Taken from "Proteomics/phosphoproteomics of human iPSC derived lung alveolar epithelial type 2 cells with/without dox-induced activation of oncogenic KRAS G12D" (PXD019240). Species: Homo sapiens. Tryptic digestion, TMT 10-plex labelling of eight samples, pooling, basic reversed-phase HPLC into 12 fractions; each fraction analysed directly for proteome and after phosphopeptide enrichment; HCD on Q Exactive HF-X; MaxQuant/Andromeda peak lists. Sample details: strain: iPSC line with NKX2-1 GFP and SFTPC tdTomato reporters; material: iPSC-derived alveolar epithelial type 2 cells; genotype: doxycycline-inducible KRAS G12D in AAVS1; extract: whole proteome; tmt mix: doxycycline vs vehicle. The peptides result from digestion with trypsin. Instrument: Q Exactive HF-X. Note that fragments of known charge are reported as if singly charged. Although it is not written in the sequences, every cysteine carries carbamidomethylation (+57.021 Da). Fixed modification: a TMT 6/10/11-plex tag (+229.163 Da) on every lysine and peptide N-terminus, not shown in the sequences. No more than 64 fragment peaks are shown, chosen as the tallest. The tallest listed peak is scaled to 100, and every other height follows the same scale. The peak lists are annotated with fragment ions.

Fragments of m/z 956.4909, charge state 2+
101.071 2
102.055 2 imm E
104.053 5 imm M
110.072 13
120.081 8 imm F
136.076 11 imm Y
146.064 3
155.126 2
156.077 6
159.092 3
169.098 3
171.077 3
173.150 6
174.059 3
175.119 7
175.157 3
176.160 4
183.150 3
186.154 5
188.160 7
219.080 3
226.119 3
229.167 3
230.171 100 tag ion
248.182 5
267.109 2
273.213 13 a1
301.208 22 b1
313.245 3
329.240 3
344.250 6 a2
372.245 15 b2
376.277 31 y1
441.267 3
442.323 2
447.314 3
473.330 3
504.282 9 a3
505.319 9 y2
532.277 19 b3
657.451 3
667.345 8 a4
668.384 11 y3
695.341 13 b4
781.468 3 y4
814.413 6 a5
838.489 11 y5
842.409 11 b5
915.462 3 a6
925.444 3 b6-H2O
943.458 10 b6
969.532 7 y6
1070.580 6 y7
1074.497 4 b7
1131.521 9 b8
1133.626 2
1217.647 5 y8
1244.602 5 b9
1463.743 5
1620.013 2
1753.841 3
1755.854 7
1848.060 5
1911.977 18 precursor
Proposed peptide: AACYFTMGLYEK
Assignment confidence: 99%
Mods: only the fixed ones; Chemical formula: C82[13C]8H136N16[15N]2O23S2; Precursor error: -0.2 ppm; Bonds covered: 11 of 11; From protein: Zinc finger CCCH domain-containing protein 7B (ZC3H7B, Q9UGR2); Location: 89-100; Precursor neutral mass: 1910.967 Da; Order taken from the database: none